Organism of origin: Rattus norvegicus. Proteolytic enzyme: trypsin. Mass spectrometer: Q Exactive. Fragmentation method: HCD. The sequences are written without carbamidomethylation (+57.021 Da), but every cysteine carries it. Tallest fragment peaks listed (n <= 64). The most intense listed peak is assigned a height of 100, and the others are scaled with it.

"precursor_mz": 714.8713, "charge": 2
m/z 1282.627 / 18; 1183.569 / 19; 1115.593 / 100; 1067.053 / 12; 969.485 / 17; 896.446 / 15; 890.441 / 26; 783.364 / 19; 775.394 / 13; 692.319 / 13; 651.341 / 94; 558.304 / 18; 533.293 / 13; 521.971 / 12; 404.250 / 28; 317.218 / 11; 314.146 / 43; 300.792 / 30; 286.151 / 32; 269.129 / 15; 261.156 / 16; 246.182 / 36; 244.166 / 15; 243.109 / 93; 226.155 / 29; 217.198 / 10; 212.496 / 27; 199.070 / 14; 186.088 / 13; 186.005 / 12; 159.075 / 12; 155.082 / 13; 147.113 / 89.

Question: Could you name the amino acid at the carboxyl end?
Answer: Lysine (K).

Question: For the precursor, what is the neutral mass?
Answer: The expression (m/z − 1.00728) × 2 evaluates to 1427.728 Da.

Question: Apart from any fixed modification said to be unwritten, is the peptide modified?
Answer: No modifications to list.

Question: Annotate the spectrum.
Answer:
147.11: y(1)
159.08: int(SA)
186.09: int(NA)
226.16: int(PK)
243.11: b(3)
246.18: y(2)
286.15: a(4)
314.15: b(4)
317.22: y(3)
404.25: y(4)
533.29: y(5)
558.30: y(10)^2
783.36: b(8)
890.44: y(8)
896.45: b(9)
1115.59: y(10)
1183.57: b(12)
1282.63: b(13)

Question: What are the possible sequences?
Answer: AGNAPKDEIESAVK 0.99